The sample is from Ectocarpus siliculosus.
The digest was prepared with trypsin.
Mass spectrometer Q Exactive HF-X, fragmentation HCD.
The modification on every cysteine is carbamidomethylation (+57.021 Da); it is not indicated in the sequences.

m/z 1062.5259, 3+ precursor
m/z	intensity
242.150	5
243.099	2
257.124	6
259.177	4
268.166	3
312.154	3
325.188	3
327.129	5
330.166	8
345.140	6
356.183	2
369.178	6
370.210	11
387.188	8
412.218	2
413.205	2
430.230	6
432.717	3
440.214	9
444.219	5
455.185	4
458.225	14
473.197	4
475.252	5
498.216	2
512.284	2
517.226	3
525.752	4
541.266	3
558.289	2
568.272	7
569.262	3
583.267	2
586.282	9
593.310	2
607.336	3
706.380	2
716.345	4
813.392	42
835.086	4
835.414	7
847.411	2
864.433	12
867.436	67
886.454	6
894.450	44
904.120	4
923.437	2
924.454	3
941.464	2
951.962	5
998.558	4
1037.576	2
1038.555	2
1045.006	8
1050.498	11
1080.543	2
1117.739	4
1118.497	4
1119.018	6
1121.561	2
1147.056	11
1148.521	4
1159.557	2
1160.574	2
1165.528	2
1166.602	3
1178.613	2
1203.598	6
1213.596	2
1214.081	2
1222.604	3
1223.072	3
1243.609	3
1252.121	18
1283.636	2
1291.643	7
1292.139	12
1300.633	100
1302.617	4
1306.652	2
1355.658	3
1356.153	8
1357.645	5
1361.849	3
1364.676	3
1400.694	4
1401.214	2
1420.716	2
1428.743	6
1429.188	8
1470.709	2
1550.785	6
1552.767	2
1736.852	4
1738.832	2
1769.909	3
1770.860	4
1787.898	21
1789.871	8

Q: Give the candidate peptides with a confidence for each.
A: SEIGAQPPLGFWDPLGLLEDADQERFER, probability 99%

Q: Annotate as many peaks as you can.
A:
- 1300.633: y22 2+
- 894.450: y15 2+
- 1787.898: y15
- 1252.121: y21 2+
- 458.225: b5
- 1292.139: y22-NH3 2+
- 864.433: y6
- 1147.056: y19 2+
- 1050.498: y8
- 370.210: internal IGAQ
- 440.214: b5-H2O
- 586.282: b6
- 1045.006: y17 2+
- 1356.153: y23-NH3 2+
- 330.166: b3
- 387.188: b4
- 568.272: b6-H2O
- 1291.643: y22-H2O 2+
- 430.230: a5
- 1203.598: y20 2+
- 369.178: b4-H2O
- 257.124: internal GAQ
- 242.150: internal IGA
- 951.962: y16 2+
- 1770.860: y15-NH3
- 716.345: internal PLGFWD
- 525.752: y8 2+
- 1364.676: y23 2+
- 432.717: y6 2+
- 607.336: y4
- 569.262: b6-NH3
- 1769.909: y15-H2O
- 1243.609: y21-NH3 2+
- 312.154: b3-H2O
- 268.166: internal PLG
- 1355.658: y23-H2O 2+
- 558.289: a6
- 1165.528: y9
- 1283.636: b12
- 847.411: y6-NH3
- 583.267: y9 2+
- 512.284: internal PPLGF
- 1080.543: b11-NH3